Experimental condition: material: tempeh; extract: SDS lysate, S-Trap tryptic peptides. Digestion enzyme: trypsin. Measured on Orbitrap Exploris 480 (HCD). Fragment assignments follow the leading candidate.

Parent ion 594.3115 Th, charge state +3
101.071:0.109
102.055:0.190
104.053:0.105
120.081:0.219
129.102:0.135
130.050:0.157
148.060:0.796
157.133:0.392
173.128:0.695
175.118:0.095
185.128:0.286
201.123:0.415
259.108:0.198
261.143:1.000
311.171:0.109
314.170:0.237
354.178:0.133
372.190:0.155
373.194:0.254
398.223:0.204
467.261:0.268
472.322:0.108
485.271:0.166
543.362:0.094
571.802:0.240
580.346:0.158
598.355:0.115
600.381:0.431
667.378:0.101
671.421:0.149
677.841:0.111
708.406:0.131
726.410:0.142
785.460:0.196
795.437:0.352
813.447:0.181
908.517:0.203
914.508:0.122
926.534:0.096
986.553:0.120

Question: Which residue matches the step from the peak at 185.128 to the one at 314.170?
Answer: Observed 129.042, residue mass 129.043, matched to glutamate (E).

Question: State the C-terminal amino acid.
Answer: Arginine, written R.

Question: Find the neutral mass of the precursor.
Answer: 1779.913 Da = 3 × (m/z − 1.00728).

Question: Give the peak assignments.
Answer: y6+ (600.381), a2+ (157.133), b2+ (185.128), y11++ (571.802), b3+ (314.170), y8+ (785.460), immonium E (102.055), y7+ (671.421), y9+ (914.508), y13++ (677.841), y4+ (472.322), immonium M (104.053), y1+ (175.118), y5+ (543.362)

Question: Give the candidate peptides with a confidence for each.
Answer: AIELPDPMENAGAALIR 99%
Likely interfering peptide: TVGAGVIQSIIE [z=2] - y1+ (148.060), b2+ (201.123), y2+ (261.143), b6+ (485.271), b7+ (598.355), b8+ (726.410), b9+ (813.447), b10+ (926.534), y10+ (986.553)